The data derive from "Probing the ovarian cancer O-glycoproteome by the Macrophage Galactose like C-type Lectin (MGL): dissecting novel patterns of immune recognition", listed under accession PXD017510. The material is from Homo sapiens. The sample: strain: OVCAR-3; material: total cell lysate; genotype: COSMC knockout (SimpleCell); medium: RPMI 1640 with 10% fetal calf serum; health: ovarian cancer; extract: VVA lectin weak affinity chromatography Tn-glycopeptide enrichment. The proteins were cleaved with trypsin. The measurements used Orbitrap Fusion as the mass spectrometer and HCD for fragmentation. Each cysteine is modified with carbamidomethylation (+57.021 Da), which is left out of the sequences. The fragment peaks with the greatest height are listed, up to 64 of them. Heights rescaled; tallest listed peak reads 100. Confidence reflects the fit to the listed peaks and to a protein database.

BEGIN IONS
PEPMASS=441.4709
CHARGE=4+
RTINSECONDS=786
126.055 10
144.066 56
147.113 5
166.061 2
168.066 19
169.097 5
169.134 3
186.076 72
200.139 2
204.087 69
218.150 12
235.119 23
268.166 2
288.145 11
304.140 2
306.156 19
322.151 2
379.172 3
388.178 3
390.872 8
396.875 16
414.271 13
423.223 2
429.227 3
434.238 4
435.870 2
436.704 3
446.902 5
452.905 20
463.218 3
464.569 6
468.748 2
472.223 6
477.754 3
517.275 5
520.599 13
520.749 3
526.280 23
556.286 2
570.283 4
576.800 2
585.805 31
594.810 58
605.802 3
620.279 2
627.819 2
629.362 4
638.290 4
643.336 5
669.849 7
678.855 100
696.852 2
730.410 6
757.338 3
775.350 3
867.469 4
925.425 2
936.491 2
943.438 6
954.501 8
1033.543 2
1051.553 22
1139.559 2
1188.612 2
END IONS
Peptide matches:
1. APHPS[+203.0794]HT[+203.0794]SQPVAK (long shot)
Assigned peaks: 147.11 (y1); 218.15 (y2); 414.27 (y4); 629.36 (y6); 169.10 (b2); 306.16 (b3); 200.14 (y2-H2O); 288.15 (b3-H2O)